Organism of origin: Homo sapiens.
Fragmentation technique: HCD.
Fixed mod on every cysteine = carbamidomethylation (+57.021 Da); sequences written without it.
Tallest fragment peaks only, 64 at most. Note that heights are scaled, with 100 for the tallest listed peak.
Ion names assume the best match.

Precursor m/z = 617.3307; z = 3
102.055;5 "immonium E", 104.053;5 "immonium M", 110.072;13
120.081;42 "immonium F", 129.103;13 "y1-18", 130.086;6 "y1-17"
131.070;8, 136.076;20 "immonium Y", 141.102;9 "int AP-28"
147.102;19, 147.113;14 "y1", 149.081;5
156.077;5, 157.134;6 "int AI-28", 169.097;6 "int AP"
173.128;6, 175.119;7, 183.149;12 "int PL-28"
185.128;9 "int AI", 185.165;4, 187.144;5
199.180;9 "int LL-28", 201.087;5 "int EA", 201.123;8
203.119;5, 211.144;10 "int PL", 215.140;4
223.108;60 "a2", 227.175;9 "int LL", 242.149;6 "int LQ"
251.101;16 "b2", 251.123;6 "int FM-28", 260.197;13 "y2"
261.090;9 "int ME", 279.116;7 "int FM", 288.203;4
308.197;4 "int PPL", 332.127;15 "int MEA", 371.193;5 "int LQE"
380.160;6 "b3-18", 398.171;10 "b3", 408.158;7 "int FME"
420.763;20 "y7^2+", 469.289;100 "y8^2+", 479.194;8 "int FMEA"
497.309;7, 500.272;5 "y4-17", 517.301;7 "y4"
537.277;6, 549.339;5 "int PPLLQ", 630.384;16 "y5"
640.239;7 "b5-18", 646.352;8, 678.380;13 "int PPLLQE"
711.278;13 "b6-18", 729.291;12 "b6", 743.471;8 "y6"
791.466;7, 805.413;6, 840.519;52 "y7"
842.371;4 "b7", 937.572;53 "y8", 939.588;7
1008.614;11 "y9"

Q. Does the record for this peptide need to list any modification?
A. Negative.

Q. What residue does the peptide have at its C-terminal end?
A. Lysine, K.

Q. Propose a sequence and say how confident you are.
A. SYFMEAIAPPLLQELK
Probability correct: 99%

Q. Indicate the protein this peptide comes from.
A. Fatty acid synthase (FASN, P49327), residues 684 to 699.

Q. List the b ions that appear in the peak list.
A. b2, b3, b6 and b7.